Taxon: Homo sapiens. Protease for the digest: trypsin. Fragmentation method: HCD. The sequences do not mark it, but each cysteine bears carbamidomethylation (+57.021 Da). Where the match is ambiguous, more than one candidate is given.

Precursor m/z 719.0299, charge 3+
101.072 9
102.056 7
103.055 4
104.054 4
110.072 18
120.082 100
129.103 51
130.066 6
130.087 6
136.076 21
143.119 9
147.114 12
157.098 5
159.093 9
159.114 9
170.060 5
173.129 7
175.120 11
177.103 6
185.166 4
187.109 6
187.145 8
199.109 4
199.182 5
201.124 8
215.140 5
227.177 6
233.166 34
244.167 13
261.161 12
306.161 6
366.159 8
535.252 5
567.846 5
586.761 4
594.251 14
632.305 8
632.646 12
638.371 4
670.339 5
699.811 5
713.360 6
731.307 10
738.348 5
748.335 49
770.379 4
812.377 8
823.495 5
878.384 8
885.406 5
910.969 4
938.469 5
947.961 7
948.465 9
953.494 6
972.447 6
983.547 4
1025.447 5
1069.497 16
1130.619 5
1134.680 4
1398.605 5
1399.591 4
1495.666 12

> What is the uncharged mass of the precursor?
2154.068 Da, obtained as 3 × (m/z − 1.00728).

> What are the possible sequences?
  FLTGIKPPEFFFHCMAGR, probability 99%

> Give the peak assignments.
102.056 = imm. E, 104.054 = imm. M, 110.072 = imm. H, 120.082 = imm. F, 175.120 = y1, 187.145 = int LT-CO, 215.140 = int LT, 233.166 = a2, 261.161 = b2, 366.159 = y6++, 586.761 = y9++, 594.251 = y5, 699.811 = y11++, 713.360 = parent-NH3+++, 731.307 = y6, 748.335 = y12++, 812.377 = y13++, 878.384 = y7, 947.961 = y16++, 948.465 = y16++ 13C, 983.547 = b9, 1025.447 = y8, 1130.619 = b10, 1398.605 = y11, 1495.666 = y12

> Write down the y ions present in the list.
y1, y5, y6, y7, y8, y9, y11, y12, y13 and y16.

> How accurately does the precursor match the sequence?
Using the theoretical m/z of 719.0254, one obtains an error of +6.3 ppm.

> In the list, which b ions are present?
b2, b9 and b10.

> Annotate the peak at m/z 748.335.
Ion: y12++. m/z: 748.335. Corresponds to the last 12 residues (PPEFFFHCMAGR), charge 2+.